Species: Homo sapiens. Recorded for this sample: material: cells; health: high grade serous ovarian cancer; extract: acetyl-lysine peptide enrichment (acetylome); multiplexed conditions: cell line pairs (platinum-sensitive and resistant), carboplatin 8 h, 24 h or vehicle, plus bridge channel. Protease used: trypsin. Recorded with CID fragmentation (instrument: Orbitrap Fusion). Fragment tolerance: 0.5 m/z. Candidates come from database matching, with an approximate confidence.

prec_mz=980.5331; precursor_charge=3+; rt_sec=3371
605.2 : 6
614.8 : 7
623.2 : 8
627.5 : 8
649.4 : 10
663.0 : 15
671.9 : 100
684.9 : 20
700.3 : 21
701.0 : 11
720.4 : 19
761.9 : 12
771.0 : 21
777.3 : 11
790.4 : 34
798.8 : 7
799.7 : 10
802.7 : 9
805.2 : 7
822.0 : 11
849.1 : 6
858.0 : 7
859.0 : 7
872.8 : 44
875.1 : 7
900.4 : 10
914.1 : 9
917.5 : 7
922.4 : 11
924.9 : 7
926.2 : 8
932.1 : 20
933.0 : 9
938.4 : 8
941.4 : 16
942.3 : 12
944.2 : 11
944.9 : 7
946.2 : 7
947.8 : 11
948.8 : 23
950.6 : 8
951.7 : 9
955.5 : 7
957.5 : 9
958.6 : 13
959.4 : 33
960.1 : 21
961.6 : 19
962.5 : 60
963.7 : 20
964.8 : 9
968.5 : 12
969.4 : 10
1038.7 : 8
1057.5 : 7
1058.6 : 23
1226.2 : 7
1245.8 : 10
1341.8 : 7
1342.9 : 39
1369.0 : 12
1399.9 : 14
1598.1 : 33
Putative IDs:
1) (+229.16)-VLGQSSSK(+42.01)PAAAATGPPPGNTSSTQK(+229.16) [highly likely]
Mods: a TMT 6/10/11-plex tag on the N-terminus, acetylation on K8 and a TMT 6/10/11-plex tag on K26
Chemical formula: C120[13C]8H213N33[15N]2O43
Matched intensity: 37%
Bonds covered: 8 of 25
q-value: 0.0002
Protein: Activity-dependent neuroprotector homeobox protein (ADNP, Q9H2P0)
Location: 420-445
Protein's organism: Homo sapiens
Observed mass: 2938.577 Da
Matched peaks:
1245.8  y(10)
1342.9  y(11) +P
671.9  y(11)^2
1399.9  y(12) +G
822.0  y(15)^2 +AAT
941.4  y(18)^2 +PAA
627.5  b(4)
1058.6  b(8)
1369.0  b(12)
720.4  b(13)^2 +A
771.0  b(14)^2 +T
1598.1  b(15) +G
799.7  b(15)^2
790.4  b(15)-H2O^2
684.9  b(12)^2 or y(19)^3